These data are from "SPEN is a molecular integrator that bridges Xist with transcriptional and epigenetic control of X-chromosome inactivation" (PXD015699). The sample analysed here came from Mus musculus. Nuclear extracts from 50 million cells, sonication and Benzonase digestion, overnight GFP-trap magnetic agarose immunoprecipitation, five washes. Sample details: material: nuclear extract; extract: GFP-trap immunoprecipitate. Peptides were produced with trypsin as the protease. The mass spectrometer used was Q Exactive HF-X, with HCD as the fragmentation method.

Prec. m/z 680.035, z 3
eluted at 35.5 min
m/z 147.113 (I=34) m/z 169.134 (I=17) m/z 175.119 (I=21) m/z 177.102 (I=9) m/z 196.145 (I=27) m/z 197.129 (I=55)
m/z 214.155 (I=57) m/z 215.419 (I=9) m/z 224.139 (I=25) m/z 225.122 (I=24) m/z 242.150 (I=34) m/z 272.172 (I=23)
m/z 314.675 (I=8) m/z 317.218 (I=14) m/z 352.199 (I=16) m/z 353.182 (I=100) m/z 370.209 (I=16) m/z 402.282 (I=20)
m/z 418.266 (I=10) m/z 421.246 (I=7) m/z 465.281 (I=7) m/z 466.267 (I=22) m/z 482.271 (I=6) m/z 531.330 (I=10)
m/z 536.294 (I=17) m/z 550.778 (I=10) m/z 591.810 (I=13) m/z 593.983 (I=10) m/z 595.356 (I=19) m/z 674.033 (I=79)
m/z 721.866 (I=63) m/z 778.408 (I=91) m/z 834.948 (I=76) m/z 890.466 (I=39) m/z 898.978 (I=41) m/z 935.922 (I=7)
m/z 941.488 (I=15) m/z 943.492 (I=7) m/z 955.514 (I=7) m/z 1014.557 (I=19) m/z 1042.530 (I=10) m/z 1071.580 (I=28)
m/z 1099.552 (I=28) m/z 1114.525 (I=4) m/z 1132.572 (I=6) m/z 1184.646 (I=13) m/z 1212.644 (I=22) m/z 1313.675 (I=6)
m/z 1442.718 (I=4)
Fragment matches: y1 +K = 147.11, y3 +VR = 402.28, y4 +E = 531.33, y8 = 1014.56, y9 +G = 1071.58, y9(2+) = 536.29, y11 +NQ = 1313.68, y12 +E = 1442.72, y12(2+) = 721.87, y13(2+) +L = 778.41, y14(2+) +L = 834.95, y15(2+) +Q = 898.98, y16(2+) +L = 955.51, b2 +QL = 242.15, b3 +Q = 370.21, y10-NH3(2+) = 591.81, y15-NH3(2+) = 890.47, b2-H2O = 224.14, b2-NH3 = 225.12, b3-H2O = 352.20, b3-NH3 = 353.18, b4-H2O = 465.28, b4-NH3 = 466.27, a2 = 214.16, parent-H2O(3+) = 674.03
Ranked matches: {"QLQLLENQGPEKEEVRK": "very high, 99%"}
Molecular formula: C87H148N26O30; Observed mass: 2037.083 Da; Order taken from the database: N7-Q8, P10-E13, V15-R16